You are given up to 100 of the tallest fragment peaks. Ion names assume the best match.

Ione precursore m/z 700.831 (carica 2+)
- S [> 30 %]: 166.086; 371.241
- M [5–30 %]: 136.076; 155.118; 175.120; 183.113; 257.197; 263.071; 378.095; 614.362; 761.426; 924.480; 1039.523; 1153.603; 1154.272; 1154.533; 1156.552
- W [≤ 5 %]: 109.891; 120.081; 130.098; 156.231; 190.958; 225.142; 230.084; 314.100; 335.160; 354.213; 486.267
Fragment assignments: 120.08: F immonium, 136.08: Y immonium, 175.12: y1, 183.11: b2-CH4SO, 263.07: M[Oxidation]D internal, 354.21: y3-NH3, 371.24: y3, 378.10: M[Oxidation]DD internal, 486.27: y4, 614.36: y5, 761.43: y6, 924.48: y7, 1039.52: y8, 1154.53: y9
Shortlist:
#1 VM[Oxidation]DDYFKDPVR	0.99
Formula: C62H93N15O20S; Theoretical neutral mass: 1399.6442 Da; Explained intensity: 70%; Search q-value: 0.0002; Protein: Elongation factor Tu (tuf, S5ZR24); Location: 196-206

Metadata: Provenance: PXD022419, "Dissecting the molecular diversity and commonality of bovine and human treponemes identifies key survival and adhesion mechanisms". The digestion used trypsin. The instrument was Q Exactive.